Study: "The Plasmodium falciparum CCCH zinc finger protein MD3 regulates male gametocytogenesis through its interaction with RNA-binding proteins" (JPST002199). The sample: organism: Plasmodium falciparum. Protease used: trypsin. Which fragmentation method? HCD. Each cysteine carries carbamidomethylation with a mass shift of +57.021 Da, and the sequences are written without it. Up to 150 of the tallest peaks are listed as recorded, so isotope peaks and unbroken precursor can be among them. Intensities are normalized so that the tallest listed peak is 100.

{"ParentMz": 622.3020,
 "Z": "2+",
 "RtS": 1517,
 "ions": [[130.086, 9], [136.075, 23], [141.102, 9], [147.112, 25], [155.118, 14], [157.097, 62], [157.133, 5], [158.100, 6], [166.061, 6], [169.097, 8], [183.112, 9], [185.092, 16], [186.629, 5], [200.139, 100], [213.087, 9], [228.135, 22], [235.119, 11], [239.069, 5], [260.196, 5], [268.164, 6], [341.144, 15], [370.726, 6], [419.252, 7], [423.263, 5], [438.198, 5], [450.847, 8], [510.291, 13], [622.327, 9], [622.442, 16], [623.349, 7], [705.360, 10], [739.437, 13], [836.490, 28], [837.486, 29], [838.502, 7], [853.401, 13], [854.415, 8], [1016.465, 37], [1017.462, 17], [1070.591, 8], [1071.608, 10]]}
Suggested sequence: NIYGNGDSYLK - very high, 99%
Modified residues: none; Monoisotopic mass: 1242.5881 Da; Cleavages seen: 6 of 10; Stretches of unproven order: N1-I2, G4-D7
Annotated peaks: 130.086: y1-NH3; 136.075: imm. Y; 147.112: y1; 200.139: a2; 228.135: b2; 260.196: y2; 423.263: y3; 510.291: y4; 853.401: y8; 1016.465: y9; 1017.462: y9 iso1